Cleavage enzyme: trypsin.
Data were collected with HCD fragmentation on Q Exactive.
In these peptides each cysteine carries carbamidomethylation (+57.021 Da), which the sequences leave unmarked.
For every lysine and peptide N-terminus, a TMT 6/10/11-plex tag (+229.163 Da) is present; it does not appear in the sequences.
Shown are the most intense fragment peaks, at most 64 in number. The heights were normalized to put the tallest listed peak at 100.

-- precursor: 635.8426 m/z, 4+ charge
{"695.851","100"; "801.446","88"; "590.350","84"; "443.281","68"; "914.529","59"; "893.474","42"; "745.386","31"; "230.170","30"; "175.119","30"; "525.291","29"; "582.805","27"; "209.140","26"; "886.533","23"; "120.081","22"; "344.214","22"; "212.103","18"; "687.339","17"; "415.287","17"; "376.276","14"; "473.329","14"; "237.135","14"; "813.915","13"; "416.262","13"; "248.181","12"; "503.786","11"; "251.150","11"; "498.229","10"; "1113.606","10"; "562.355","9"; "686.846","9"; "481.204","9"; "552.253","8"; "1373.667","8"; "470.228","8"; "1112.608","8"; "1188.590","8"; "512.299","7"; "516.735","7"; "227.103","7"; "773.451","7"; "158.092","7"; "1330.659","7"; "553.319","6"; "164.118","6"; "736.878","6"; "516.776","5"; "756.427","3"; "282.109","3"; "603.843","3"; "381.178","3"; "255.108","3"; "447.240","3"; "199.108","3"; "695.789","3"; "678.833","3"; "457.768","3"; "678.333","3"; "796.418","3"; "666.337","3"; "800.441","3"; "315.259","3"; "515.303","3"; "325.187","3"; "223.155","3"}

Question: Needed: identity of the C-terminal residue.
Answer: Arginine [R].

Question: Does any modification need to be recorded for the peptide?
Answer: The answer is no.

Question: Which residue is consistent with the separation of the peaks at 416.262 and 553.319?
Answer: The separation is 137.057, consistent with histidine (H) at residue mass 137.059.

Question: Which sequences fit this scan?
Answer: NVFPNLHVPEDRPGWHGAIR
Chance of being right: 0.99

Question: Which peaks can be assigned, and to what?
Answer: 120.081: imm(F), 158.092: y1-NH3+, 175.119: y1+, 199.108: internal PE-CO, 209.140: internal HV-CO, 212.103: internal PN, 223.155: internal LH-CO, 227.103: internal PE, 230.170: cleaved tag, 237.135: internal HV, 251.150: internal LH, 325.187: internal PNL, 344.214: b1+, 415.287: a2+, 416.262: y4+, 443.281: b2+, 447.240: y8++, 498.229: internal PEDR, 516.776: y9-NH3++, 525.291: y9++, 553.319: y5+, 562.355: a3+, 582.805: y10++, 590.350: b3+, 686.846: y12-H2O++, 687.339: y12-NH3++, 695.851: y12++, 736.878: y13-NH3++, 745.386: y13++, 773.451: a5+, 796.418: y7+, 801.446: b5+, 813.915: y14++, 886.533: a6+, 893.474: y8+, 914.529: b6+, 1373.667: y12-NH3+